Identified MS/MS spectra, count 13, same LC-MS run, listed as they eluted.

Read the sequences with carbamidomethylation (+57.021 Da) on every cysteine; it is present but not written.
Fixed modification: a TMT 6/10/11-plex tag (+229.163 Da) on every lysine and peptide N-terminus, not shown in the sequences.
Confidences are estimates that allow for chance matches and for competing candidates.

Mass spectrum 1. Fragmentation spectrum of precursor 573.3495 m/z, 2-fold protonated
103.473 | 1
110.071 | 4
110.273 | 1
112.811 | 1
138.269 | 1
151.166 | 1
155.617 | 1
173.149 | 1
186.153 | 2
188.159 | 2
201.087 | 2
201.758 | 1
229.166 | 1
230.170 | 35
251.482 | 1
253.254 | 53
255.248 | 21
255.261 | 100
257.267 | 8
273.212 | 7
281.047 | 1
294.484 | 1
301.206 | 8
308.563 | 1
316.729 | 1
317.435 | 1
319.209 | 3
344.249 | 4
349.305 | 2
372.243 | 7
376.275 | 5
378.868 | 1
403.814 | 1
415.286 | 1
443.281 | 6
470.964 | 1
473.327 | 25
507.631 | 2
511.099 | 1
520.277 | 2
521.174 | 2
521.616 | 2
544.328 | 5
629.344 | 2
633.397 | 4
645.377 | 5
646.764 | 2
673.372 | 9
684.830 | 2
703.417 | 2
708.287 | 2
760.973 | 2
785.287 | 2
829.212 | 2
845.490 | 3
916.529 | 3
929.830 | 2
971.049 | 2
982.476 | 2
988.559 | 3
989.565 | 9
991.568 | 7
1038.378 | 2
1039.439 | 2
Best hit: AAAETPK
P(correct): 95%
Modified residues: only the fixed ones
Monoisotopic mass: 1144.6858 Da
Bonds covered: 5 of 6
Species: Mytilus galloprovincialis
Order not shown by the fragments: E4-T5
Matched peaks: y1 = 376.28, y2 = 473.33, y4 = 703.42, y6 = 845.49, b1 = 301.21, b2 = 372.24, b3 = 443.28, b5 = 673.37, a1 = 273.21, a2 = 344.25, a3 = 415.29, a5 = 645.38, intact tag = 230.17

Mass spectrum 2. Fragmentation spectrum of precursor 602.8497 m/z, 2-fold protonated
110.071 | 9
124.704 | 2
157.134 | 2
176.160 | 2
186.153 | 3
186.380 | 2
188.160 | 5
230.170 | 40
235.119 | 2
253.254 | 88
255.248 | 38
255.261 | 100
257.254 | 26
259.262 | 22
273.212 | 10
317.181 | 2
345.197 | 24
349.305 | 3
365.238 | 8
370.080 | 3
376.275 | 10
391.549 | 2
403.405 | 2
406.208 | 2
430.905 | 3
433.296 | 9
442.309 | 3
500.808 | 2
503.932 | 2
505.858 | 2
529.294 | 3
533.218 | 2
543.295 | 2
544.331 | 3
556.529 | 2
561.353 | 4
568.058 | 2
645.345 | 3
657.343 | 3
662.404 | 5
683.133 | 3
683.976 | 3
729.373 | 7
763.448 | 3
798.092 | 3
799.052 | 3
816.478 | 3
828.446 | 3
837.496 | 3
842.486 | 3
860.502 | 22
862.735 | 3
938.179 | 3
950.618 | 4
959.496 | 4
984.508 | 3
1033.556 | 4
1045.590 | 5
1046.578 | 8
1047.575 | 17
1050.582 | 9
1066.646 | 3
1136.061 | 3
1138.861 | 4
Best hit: DPTTQGK
P(correct): 90%
Modified residues: only the fixed ones
Monoisotopic mass: 1203.6865 Da
Bonds covered: 6 of 6
Species: Mytilus galloprovincialis
Order not shown by the fragments: none
Matched peaks: y1 = 376.28, y2 = 433.30, y3 = 561.35, y4 = 662.40, y5 = 763.45, y6 = 860.50, b1 = 345.20, b3 = 543.30, y3-NH3 = 544.33, y6-H2O = 842.49, intact tag = 230.17

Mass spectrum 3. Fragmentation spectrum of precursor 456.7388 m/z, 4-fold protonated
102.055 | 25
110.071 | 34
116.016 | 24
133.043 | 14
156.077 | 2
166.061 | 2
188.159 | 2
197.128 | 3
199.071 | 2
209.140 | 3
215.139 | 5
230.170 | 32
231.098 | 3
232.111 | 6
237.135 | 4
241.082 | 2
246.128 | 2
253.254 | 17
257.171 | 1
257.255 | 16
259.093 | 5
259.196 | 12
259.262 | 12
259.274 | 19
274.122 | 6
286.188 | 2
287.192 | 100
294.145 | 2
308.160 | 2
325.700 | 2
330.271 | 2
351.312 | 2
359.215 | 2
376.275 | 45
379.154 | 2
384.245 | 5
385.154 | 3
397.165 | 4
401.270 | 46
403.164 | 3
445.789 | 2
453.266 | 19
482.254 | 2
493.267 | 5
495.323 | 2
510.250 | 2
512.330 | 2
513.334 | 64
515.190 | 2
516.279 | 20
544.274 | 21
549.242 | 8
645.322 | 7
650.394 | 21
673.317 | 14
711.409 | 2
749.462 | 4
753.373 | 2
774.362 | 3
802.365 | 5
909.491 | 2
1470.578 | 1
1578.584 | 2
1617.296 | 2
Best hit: GPCEELCVHHK
P(correct): 99%
Modified residues: only the fixed ones
Monoisotopic mass: 1822.9224 Da
Bonds covered: 10 of 10
Species: Mytilus galloprovincialis
Order not shown by the fragments: none
Matched peaks: y1 = 376.28, y2 = 513.33, y2 2+ = 257.17, y3 = 650.39, y3 2+ = 325.70, y4 = 749.46, y5 = 909.49, b1 = 287.19, b2 = 384.25, b3 = 544.27, b4 = 673.32, b5 = 802.37, y2-H2O = 495.32, a1 = 259.20, a3 = 516.28, a4 = 645.32, a5 = 774.36, int VH-CO = 209.14, int EE-CO = 231.10, int VH = 237.14, int EE-H2O = 241.08, int LC-CO = 246.13, int EE = 259.09, int LC = 274.12, int ELC-H2O = 385.15, int CVH = 397.17, int ELC = 403.16, int LCVH = 510.25, imm(E) = 102.06, imm(H) = 110.07, imm(C(cam)) = 133.04, intact tag = 230.17

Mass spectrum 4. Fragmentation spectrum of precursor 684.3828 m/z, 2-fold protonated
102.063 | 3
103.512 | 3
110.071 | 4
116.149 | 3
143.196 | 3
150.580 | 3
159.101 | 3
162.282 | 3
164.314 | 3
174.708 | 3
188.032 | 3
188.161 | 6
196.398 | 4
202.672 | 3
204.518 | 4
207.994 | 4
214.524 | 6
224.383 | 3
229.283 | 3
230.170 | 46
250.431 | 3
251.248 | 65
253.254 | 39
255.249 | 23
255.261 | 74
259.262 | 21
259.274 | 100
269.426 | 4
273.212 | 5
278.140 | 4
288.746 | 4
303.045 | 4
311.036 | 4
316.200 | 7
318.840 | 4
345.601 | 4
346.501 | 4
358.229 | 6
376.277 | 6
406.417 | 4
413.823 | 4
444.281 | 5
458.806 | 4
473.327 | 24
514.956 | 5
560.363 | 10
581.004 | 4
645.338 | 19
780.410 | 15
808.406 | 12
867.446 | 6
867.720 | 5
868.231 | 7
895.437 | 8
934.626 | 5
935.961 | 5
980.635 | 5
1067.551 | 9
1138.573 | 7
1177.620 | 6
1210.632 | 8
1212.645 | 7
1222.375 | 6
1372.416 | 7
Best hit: AGGTEYSPK
P(correct): 90%
Modified residues: only the fixed ones
Monoisotopic mass: 1366.7498 Da
Bonds covered: 6 of 8
Order not shown by the fragments: G3-E5
Matched peaks: y1 = 376.28, y2 = 473.33, y3 = 560.36, y8 = 1067.55, b2 = 358.23, b5 = 645.34, b6 = 808.41, b7 = 895.44, a1 = 273.21, a6 = 780.41, a7 = 867.45, intact tag = 230.17

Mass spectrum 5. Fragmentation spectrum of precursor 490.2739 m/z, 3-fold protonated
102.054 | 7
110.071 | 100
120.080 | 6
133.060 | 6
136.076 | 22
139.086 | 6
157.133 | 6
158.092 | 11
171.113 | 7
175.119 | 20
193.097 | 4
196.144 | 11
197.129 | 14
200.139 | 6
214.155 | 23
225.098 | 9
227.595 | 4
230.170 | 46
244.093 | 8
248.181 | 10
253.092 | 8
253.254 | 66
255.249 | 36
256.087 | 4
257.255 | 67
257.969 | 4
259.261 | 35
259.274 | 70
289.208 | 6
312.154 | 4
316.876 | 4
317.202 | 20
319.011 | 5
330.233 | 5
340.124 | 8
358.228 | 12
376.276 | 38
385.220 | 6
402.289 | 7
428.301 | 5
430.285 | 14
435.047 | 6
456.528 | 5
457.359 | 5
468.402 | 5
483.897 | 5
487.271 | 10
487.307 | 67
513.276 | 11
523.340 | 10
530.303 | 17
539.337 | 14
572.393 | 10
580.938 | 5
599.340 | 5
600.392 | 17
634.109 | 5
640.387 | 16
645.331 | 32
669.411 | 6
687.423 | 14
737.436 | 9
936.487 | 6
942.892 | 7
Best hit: SLGLSHDQNLR
P(correct): 99%
Modified residues: only the fixed ones
Monoisotopic mass: 1467.7997 Da
Bonds covered: 8 of 10
Species: Mytilus galloprovincialis
Order not shown by the fragments: Q8-L10
Matched peaks: y1 = 175.12, y4 = 530.30, y5 = 645.33, b1 = 317.20, b2 = 430.29, b3 = 487.31, b4 = 600.39, b5 = 687.42, y1-NH3 = 158.09, y3-NH3 = 385.22, y4-NH3 = 513.28, b5-H2O = 669.41, a1 = 289.21, a2 = 402.29, a4 = 572.39, int SHD = 340.12, imm(H) = 110.07, intact tag = 230.17

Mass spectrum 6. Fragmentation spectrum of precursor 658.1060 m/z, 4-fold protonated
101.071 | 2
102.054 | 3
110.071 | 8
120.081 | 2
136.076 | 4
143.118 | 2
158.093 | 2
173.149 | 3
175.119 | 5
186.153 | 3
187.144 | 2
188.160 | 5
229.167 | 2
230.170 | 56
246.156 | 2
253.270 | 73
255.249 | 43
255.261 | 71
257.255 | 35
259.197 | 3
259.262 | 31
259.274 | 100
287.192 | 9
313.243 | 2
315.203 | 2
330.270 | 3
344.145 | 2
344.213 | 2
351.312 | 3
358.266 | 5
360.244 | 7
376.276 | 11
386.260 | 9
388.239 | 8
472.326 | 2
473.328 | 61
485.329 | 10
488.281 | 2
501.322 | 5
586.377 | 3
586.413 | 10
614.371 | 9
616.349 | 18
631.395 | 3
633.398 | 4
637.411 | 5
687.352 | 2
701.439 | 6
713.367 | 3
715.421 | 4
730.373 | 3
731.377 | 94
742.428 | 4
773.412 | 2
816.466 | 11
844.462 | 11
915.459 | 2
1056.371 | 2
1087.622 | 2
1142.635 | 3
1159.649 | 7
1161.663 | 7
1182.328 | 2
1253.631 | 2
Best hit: GVVEQLSYDHKPSNELEAR
P(correct): 99%
Modified residues: only the fixed ones
Monoisotopic mass: 2628.3913 Da
Bonds covered: 9 of 18
Species: Mytilus galloprovincialis
Order not shown by the fragments: L6-K11, P12-E15, L16-E17
Matched peaks: y1 = 175.12, y2 = 246.16, y4 = 488.28, y8 = 915.46, b1 = 287.19, b2 = 386.26, b3 = 485.33, b4 = 614.37, b5 = 742.43, y1-NH3 = 158.09, a1 = 259.20, a2 = 358.27, a4 = 586.38, int YDHK = 773.41, imm(Q) = 101.07, imm(E) = 102.05, imm(H) = 110.07, imm(Y) = 136.08, intact tag = 230.17

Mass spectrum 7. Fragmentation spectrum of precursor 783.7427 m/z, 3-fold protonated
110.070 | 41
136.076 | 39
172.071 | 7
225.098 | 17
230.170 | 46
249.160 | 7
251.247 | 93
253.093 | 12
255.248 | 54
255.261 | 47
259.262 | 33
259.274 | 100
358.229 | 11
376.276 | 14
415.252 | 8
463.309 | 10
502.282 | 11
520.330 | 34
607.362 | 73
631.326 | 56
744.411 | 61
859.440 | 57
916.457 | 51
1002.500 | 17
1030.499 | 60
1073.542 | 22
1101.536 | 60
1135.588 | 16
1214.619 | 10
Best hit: QGSELDGNALYLDHSGSK
P(correct): 99%
Modified residues: only the fixed ones
Monoisotopic mass: 2348.2014 Da
Bonds covered: 14 of 17
Species: Mytilus galloprovincialis
Order not shown by the fragments: Y11-H14
Matched peaks: y1 = 376.28, y2 = 463.31, y3 = 520.33, y4 = 607.36, y8 = 1135.59, b1 = 358.23, b2 = 415.25, b3 = 502.28, b4 = 631.33, b5 = 744.41, b6 = 859.44, b7 = 916.46, b8 = 1030.50, b9 = 1101.54, b10 = 1214.62, a8 = 1002.50, a9 = 1073.54, int GN = 172.07, int HS = 225.10, int DH = 253.09, imm(H) = 110.07, imm(Y) = 136.08, intact tag = 230.17

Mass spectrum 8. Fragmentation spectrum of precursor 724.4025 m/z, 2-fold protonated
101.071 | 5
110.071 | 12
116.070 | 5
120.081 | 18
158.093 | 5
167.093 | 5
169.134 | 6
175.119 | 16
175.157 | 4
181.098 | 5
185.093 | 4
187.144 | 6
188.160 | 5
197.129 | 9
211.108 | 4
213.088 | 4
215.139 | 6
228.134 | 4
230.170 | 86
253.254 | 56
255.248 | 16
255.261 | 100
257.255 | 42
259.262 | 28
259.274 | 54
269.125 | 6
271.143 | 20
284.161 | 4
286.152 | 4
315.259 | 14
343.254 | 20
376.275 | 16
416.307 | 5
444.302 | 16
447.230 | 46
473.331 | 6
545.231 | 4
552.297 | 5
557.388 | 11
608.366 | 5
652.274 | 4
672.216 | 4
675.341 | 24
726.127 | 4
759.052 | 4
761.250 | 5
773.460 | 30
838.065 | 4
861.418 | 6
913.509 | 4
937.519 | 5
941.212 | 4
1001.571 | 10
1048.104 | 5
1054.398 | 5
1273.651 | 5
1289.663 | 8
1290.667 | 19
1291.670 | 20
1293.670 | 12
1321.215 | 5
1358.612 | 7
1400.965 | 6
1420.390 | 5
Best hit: LTITDLDGSQR
P(correct): 99%
Modified residues: only the fixed ones
Monoisotopic mass: 1446.7881 Da
Bonds covered: 6 of 10
Species: Mytilus galloprovincialis
Order not shown by the fragments: T4-D5, L6-D7, G8-Q10
Matched peaks: y1 = 175.12, y4 = 447.23, y6 = 675.34, b1 = 343.25, b2 = 444.30, b3 = 557.39, b5 = 773.46, b7 = 1001.57, y1-NH3 = 158.09, y2-NH3 = 286.15, y5-NH3 = 545.23, a1 = 315.26, a2 = 416.31, imm(Q) = 101.07, intact tag = 230.17

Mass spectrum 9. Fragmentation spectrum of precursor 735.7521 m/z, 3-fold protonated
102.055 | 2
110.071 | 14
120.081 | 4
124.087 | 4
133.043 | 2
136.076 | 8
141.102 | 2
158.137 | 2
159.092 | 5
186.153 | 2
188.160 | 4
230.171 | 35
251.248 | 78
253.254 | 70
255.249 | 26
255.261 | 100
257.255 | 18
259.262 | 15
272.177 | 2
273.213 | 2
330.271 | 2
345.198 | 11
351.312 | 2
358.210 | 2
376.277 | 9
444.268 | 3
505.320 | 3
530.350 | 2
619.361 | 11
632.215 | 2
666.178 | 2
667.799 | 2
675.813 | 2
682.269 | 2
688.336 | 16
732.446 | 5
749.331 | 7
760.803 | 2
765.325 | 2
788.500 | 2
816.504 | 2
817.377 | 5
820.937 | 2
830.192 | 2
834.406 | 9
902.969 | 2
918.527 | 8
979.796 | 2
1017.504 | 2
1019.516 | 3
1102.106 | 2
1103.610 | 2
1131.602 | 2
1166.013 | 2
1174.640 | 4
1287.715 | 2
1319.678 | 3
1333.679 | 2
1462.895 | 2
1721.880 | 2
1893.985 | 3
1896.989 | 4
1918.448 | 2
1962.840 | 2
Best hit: DVEDEKLWINEK
P(correct): 99%
Modified residues: only the fixed ones
Monoisotopic mass: 2204.2297 Da
Bonds covered: 10 of 11
Species: Mytilus galloprovincialis
Order not shown by the fragments: E3-D4
Matched peaks: y1 = 376.28, y2 = 505.32, y3 = 619.36, y4 = 732.45, y5 = 918.53, b1 = 345.20, b2 = 444.27, b4 = 688.34, b5 = 817.38, b6 = 1174.64, b7 = 1287.72, y4-NH3 2+ = 358.21, imm(E) = 102.06, imm(W) = 159.09, intact tag = 230.17

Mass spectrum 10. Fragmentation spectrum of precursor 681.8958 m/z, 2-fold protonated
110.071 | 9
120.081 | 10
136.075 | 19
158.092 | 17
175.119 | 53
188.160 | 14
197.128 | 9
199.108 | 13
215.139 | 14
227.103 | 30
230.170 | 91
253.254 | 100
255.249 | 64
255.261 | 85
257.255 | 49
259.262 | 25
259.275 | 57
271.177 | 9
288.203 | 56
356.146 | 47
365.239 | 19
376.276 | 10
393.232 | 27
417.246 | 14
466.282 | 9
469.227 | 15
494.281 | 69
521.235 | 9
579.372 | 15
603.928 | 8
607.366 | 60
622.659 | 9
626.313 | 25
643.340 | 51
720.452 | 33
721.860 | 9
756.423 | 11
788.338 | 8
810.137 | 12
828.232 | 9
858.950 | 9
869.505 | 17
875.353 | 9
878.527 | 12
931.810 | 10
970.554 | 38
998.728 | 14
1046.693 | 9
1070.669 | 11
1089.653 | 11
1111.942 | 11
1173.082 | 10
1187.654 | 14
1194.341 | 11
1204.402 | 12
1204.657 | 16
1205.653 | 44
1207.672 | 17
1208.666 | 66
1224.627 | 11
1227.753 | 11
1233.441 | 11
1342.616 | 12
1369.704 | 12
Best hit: YTLIPEEIR
P(correct): 99%
Modified residues: only the fixed ones
Monoisotopic mass: 1361.7758 Da
Bonds covered: 7 of 8
Species: Mytilus galloprovincialis
Order not shown by the fragments: P5-E6
Matched peaks: y1 = 175.12, y2 = 288.20, y3 = 417.25, y5 = 643.34, y6 = 756.42, y7 = 869.51, y8 = 970.55, b1 = 393.23, b2 = 494.28, b3 = 607.37, b4 = 720.45, y1-NH3 = 158.09, y2-NH3 = 271.18, y5-NH3 = 626.31, a1 = 365.24, a2 = 466.28, a3 = 579.37, int PEE = 356.15, int IPEE = 469.23, imm(Y) = 136.08, intact tag = 230.17

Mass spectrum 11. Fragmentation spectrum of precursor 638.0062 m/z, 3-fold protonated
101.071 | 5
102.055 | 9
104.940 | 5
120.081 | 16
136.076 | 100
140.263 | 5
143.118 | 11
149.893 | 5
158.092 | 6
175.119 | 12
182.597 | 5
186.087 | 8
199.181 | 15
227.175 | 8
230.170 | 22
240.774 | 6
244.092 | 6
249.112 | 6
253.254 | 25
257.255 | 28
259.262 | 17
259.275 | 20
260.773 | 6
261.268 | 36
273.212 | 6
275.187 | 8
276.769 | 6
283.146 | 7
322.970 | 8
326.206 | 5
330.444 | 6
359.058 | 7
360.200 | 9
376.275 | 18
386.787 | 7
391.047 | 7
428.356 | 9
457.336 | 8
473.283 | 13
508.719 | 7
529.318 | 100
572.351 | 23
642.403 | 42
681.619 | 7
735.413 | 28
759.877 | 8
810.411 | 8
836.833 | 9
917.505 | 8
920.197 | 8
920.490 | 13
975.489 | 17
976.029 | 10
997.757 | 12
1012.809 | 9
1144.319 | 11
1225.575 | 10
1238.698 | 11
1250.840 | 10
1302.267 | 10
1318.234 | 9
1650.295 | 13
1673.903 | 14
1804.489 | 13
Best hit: AIDLYDQEYVINAR
P(correct): 99%
Modified residues: only the fixed ones
Monoisotopic mass: 1910.9941 Da
Bonds covered: 8 of 13
Species: Mytilus galloprovincialis
Order not shown by the fragments: A1-D3, Y5-D6, Q7-E8, N12-A13
Matched peaks: y1 = 175.12, y3 = 360.20, y4 = 473.28, y5 = 572.35, y6 = 735.41, b3 = 529.32, b4 = 642.40, b6 = 920.49, y1-NH3 = 158.09, y8-NH3 = 975.49, a1 = 273.21, int NA = 186.09, int DQ = 244.09, imm(Q) = 101.07, imm(E) = 102.06, imm(Y) = 136.08, intact tag = 230.17

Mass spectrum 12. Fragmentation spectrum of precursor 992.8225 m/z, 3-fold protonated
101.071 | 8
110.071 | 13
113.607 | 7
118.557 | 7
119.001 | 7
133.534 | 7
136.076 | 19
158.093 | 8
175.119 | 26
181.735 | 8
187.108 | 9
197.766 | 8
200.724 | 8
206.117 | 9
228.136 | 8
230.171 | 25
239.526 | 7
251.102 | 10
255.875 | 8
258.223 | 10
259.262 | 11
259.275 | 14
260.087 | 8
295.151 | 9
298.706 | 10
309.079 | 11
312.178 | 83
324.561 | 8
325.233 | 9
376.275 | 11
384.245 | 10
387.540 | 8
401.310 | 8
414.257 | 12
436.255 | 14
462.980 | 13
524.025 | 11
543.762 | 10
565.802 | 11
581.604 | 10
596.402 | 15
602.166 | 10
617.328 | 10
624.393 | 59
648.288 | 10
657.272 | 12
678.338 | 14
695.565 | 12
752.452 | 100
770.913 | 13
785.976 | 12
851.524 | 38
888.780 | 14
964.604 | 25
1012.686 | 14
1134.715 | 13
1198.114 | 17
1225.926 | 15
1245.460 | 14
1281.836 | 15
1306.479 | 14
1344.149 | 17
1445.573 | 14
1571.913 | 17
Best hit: SPPLQVIYSGDVTGCENQLDFDHR
P(correct): 90%
Modified residues: only the fixed ones
Monoisotopic mass: 2975.4286 Da
Bonds covered: 7 of 23
Species: Mytilus galloprovincialis
Order not shown by the fragments: S1-P2, P3-L4, Y8-D22
Matched peaks: y1 = 175.12, y2 = 312.18, b2 = 414.26, b4 = 624.39, b5 = 752.45, b6 = 851.52, b7 = 964.60, y1-NH3 = 158.09, y2-NH3 = 295.15, a4 = 596.40, int SGD = 260.09, int PPLQ = 436.26, imm(Q) = 101.07, imm(H) = 110.07, imm(Y) = 136.08, intact tag = 230.17

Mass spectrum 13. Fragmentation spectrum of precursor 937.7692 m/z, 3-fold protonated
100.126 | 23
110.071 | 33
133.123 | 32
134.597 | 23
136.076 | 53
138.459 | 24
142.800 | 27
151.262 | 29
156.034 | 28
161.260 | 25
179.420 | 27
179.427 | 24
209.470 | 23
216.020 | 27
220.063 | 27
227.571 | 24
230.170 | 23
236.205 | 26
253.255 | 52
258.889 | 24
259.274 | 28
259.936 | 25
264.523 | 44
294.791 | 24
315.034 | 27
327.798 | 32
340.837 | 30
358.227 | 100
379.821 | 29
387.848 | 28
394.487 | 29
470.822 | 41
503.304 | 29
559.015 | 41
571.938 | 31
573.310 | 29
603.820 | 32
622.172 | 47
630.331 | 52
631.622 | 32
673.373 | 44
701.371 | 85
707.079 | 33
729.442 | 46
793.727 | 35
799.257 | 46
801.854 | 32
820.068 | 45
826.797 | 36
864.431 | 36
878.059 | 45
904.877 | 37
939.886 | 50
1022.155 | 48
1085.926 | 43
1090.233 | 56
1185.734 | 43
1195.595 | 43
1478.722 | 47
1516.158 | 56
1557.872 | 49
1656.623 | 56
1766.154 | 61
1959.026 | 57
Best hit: DIDGAYTFPWNNLENHDEEFR
P(correct): 90%
Modified residues: only the fixed ones
Monoisotopic mass: 2810.2775 Da
Bonds covered: 5 of 20
Species: Mytilus galloprovincialis
Order not shown by the fragments: D1-D3, T7-P9, W10-R21
Matched peaks: y12 2+ = 801.85, b3 = 573.31, b4 = 630.33, b5 = 701.37, b6 = 864.43, a5 = 673.37, imm(H) = 110.07, imm(Y) = 136.08, intact tag = 230.17

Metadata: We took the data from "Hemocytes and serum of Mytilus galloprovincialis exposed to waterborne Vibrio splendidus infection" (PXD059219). Source species: Mytilus galloprovincialis. The sample: run type: fraction series; material: hemocytes; tmt mix: 5 control and 5 Vibrio splendidus infected pools; fraction: high pH fraction 4. Protease for the digest: trypsin. Recorded on LTQ Orbitrap Elite.